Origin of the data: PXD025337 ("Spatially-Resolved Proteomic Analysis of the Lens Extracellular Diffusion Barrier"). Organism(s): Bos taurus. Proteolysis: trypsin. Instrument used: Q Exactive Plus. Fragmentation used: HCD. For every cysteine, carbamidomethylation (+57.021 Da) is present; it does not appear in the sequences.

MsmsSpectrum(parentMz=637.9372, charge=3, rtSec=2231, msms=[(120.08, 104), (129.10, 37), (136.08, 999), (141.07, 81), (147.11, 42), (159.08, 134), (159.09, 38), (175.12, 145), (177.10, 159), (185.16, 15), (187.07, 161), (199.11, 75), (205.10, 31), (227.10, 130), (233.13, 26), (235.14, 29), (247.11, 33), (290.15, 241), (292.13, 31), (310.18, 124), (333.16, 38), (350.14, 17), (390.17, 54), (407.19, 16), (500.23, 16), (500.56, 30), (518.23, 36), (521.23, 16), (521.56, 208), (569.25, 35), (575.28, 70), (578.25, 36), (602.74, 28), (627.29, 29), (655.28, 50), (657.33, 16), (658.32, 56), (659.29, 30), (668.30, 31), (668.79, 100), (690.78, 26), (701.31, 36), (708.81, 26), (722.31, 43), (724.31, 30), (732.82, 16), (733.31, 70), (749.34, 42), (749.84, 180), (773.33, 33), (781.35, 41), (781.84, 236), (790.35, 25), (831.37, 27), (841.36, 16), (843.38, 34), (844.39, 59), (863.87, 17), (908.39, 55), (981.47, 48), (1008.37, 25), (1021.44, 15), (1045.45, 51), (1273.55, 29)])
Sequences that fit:
1. GEYPEYQHWM(ox)GLN(deam)DR, very strong
Elemental formula: C84H114N22O28S
Monoisotopic mass: 1910.7894 Da
Share of listed intensity explained: 71%
Species: Bos taurus
Precursor neutral mass: 1910.790 Da
Fragment matches: 136.08 is Y immonium; 159.08 is a2+; 159.09 is W immonium; 175.12 is y1+; 187.07 is b2+; 199.11 is int(PE-CO); 227.10 is int(PE); 290.15 is y2+; 292.13 is int(YQ); 350.14 is b3+; 390.17 is int(EYP); 518.23 is int(PEYQ); 521.56 is y12+++; 575.28 is y5+; 578.25 is y9-H2O++; 655.28 is int(PEYQH); 658.32 is y6-CH4SO+; 668.79 is y10++; 701.31 is y11-CH4SO++; 722.31 is y6+; 724.31 is y11-H2O++; 733.31 is y11++; 749.84 is y12-CH4SO++; 781.84 is y12++; 841.36 is int(PEYQHW); 844.39 is y7-CH4SO+; 908.39 is y7+; 1045.45 is y8+